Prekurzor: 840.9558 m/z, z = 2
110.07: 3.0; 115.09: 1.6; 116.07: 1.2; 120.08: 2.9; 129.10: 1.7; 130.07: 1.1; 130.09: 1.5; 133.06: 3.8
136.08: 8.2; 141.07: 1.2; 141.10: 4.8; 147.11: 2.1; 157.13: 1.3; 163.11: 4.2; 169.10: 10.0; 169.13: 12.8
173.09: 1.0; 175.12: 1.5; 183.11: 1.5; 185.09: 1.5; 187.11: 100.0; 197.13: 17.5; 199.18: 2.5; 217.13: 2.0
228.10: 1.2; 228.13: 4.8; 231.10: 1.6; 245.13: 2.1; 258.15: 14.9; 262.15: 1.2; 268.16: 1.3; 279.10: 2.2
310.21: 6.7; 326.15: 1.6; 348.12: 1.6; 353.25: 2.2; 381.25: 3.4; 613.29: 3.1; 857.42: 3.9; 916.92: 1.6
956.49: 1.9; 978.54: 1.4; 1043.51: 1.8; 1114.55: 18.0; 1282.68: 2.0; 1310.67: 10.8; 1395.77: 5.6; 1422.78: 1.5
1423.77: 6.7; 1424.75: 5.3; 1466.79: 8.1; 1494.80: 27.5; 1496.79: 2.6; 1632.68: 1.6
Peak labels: 187.11 y2 | 1494.80 b14 | 1114.55 b10 | 197.13 int PV | 258.15 y3 | 169.13 int PV-CO | 1310.67 b12 | 169.10 y2-H2O | 1466.79 a14 | 310.21 int PVI | 1423.77 b13 | 857.42 b7 | 381.25 int APVI | 613.29 b5 | 120.08 immonium F | 245.13 int PF | 1282.68 a12 | 217.13 int PF-CO | 956.49 b8 | 1043.51 b9 | 231.10 b2 | 268.16 int APV
Plausible peptides:
#1 TERPEPFVSAPVIAPA, 90%
Formula: C77H121N19O23 | Monoisotopic mass: 1679.8883 Da | Explained intensity: 77% | Protein match: Low amplitude and bright protein LabA (labA, Q31LZ8)

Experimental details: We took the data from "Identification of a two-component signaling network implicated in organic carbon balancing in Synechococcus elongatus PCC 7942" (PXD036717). The origin of the sample is Synechococcus elongatus PCC 7942 = FACHB-805. Sample conditions: strain: PCC 7942; material: cells; genotype: sucrose export strain (CscB-SPS); extract: streptavidin-enriched biotinylated proteins; comparison: NblS-APEX2 bait versus parent strain without fusion. Protein digestion was performed with trypsin. What were the spectra measured on? Q Exactive. Multiply charged fragments may be listed at their singly charged m/z, since the data were charge-deconvoluted.